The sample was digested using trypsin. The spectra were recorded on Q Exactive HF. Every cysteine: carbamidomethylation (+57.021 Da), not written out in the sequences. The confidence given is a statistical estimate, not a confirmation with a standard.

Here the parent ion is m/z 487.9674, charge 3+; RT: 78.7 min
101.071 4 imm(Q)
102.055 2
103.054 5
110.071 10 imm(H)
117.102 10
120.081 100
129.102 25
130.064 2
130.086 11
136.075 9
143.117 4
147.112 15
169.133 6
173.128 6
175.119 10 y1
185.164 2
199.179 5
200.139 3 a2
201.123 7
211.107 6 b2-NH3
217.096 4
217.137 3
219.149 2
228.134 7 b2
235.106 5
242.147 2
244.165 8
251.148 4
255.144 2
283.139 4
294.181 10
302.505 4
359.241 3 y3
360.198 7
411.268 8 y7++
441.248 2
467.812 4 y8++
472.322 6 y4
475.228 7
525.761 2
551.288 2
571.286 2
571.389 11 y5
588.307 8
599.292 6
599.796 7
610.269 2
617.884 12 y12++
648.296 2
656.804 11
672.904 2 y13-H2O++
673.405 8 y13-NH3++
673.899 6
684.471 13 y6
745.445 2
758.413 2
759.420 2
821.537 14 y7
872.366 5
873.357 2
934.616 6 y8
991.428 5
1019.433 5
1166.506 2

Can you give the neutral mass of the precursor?
Neutral mass: 1460.880 Da; formula: (m/z − 1.00728) × 3.

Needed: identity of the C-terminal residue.
Arginine, symbol R.

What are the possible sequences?
1. VQGGSVLHLVLALR, near certain

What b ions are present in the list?
b2.

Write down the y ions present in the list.
y1, y3, y4, y5, y6, y7, y8 and y12.

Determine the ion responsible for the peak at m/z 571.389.
m/z 571.389 is due to y5, that is, the last 5 residues (VLALR), charge 1+.